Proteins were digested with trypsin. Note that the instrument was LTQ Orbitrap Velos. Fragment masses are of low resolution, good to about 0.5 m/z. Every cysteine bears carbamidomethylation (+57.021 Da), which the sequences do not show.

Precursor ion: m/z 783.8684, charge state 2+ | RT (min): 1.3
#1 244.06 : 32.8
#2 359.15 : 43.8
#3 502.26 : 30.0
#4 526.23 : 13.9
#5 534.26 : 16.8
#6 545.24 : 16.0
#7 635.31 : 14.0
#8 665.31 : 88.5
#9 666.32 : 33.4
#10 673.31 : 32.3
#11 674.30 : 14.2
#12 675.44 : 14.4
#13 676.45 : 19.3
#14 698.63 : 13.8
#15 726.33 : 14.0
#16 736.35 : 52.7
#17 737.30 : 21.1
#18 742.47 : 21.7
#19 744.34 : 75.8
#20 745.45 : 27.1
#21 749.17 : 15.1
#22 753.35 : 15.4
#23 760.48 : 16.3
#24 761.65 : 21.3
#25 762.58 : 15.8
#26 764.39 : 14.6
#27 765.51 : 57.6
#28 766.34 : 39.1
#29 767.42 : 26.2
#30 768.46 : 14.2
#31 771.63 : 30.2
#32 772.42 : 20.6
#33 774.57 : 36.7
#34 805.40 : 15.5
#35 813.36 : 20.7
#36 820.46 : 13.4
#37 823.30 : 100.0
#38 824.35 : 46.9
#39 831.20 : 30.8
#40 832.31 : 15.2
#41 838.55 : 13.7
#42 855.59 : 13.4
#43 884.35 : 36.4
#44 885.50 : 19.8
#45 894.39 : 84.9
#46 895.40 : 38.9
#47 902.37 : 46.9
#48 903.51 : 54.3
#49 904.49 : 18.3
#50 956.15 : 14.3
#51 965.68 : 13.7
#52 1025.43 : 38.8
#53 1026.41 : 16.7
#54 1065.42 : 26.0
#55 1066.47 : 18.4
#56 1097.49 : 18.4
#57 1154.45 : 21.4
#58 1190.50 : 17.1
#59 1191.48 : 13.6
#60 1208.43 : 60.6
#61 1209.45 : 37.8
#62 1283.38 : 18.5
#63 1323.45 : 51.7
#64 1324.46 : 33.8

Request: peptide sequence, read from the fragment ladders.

Precursor neutral mass is 1565.722 Da (m/z 783.8684, charge state 2+).

y series | from C-terminus | start H2O + H+ (19.018):
y2 244.06: +225.04 = possibly K/Q + P (order not shown)
y3 359.15: +115.09 = D
y(n) 502.26: +143.11 = a gap (residues unknown)
y(n) 665.31: +163.05 = Y
y(n) 736.35: +71.04 = A
y(n) 823.30: +86.95 = S
y(n) 894.39: +71.09 = A
y(n) 1025.43: +131.04 = M
y(n) 1154.45: +129.02 = E
y(n) 1283.38: +128.93 = E
From the last y ion up to MH+: 283.35 = possibly P + W (order not shown)

The b ladder begins at 1.007 (a proton) and is read from the N-terminus:
b(n) 673.31: +672.30 = a gap (residues unknown)
b(n) 744.34: +71.03 = A
b(n) 902.37: +158.03 = possibly A + S, or G + T (order not shown)
b(n) 1065.42: +163.05 = Y
b(n) 1208.43: +143.01 = a gap (residues unknown)
b(n) 1323.45: +115.02 = D
The last b ion falls 225.27 short of MH+ minus water, which corresponds to possibly K/Q + P (order not shown)

Sequence with mass gaps: <gap 283.35>EEMASAY<gap 143.01>D<gap 225.04>.

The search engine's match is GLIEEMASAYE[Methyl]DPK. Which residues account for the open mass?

283.35: GLI, 283.190 by calculation
143.01: E[Methyl], 143.058 by calculation
225.04: PK, 225.148 by calculation
Its calculated mass is 1565.728 Da, and the precursor gives 1565.722.

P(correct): 0.90
What each peak is: 823.30: y7; 665.31: y5; 894.39: y8; 744.34: b7; 1208.43: b11; 736.35: y6; 1323.45: b12; 824.35: y7 13C; 902.37: b9; 359.15: y3; 895.40: y8 13C; 1025.43: y9; 1209.45: b11 13C; 774.57: parent-18^2+; 884.35: b9-18; 1324.46: b12 13C; 666.32: y5 13C; 244.06: y2; 673.31: b6; 502.26: y4; 745.45: b7 13C; 1065.42: b10; 1154.45: y10; 737.30: y6 13C; 813.36: b8-18; 885.50: b9-18 13C; 1283.38: y11; 1066.47: b10 13C; 1190.50: b11-18; 1026.41: y9 13C; 674.30: b6 13C; 726.33: b7-18; 1191.48: b11-18 13C